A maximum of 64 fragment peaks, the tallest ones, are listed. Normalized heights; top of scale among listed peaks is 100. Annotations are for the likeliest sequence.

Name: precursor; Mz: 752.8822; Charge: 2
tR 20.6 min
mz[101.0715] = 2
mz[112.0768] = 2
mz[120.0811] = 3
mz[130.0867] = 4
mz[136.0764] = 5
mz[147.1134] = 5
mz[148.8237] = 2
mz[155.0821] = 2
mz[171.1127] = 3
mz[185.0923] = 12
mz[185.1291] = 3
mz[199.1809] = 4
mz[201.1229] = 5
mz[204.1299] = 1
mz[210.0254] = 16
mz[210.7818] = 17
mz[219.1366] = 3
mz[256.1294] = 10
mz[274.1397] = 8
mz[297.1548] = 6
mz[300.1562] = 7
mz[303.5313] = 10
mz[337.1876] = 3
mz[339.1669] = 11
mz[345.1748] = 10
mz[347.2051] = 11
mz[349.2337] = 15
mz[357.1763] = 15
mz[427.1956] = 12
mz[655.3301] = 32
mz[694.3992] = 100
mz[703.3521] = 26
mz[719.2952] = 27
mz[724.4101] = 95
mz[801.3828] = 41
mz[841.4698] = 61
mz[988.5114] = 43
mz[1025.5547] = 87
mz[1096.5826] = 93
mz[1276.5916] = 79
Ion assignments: 120.08 = F immonium, 185.09 = b2-H2O, 256.13 = b3-H2O, 274.14 = b3, 345.17 = b4, 347.21 = y3, 694.40 = y6, 841.47 = y7, 988.51 = y8, 1025.55 = y9-CH4SO
Possible identities:
1. TTAAATM[+15.9949]FPHLTAR: 0.90
Modified residues: oxidation on M7
Elemental formula: C65H105N19O20S
Calculated monoisotopic mass: 1503.7504 Da
Explained intensity: 39%
Source protein: Uncharacterized protein (CHLRE_13g573900v5, A8HSY0)
Stretches of unproven order: T1-A3, A5-T6, P9-L11, T12-R14

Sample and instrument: The material is from Chlamydomonas reinhardtii. The study examines how UV-B exposure changes the proteome of the green alga Chlamydomonas reinhardtii, with attention to photoprotection and light-harvesting complex proteins. Cells were exposed to UV-B or kept under a UV-B-blocking filter, both under dim white light, for 16 h, in three biological replicates each. Digestion of the proteins employed trypsin. Spectrometer: Q Exactive HF.